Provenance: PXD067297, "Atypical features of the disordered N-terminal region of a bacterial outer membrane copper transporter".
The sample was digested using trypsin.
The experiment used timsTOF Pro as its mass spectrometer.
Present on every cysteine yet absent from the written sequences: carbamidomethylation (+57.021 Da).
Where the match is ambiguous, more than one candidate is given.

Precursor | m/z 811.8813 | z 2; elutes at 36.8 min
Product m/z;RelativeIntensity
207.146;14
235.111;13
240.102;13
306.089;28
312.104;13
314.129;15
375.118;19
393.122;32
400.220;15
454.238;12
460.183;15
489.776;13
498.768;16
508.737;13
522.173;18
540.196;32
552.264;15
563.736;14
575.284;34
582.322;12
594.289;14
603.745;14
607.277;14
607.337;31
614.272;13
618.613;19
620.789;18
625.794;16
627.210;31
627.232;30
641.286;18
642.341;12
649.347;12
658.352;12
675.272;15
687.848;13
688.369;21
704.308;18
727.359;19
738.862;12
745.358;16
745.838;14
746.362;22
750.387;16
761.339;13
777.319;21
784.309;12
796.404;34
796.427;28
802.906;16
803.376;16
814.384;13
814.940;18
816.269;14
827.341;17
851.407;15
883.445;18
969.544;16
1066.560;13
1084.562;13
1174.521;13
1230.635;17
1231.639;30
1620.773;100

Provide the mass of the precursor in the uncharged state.
1621.748 Da [(m/z − 1.00728) × 2].

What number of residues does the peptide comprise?
Its length is 16 residues.

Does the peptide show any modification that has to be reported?
No modification to report.

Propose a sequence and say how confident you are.
KLPDGADVSLSFSGDD (99%)

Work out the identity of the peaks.
y3 306.089; y4-H2O 375.118; y4 393.122; b10 2+ 498.768; y5 540.196; b6 582.322; y6 627.232; b14 2+ 687.848; b15 2+ 745.358; b8 796.427; prec-NH3 2+ 803.376; y8 827.341; b9 883.445; b11-NH3 1066.560; b12 1230.635

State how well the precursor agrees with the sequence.
Against the calculated m/z of 811.8808, the error is +0.6 ppm.

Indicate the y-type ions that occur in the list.
y3, y4, y5, y6 and y8.

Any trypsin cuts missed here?
1, C-terminal to K1.

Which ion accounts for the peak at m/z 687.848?
m/z 687.848 represents b14 2+, namely the first 14 residues (KLPDGADVSLSFSG), charge 2+.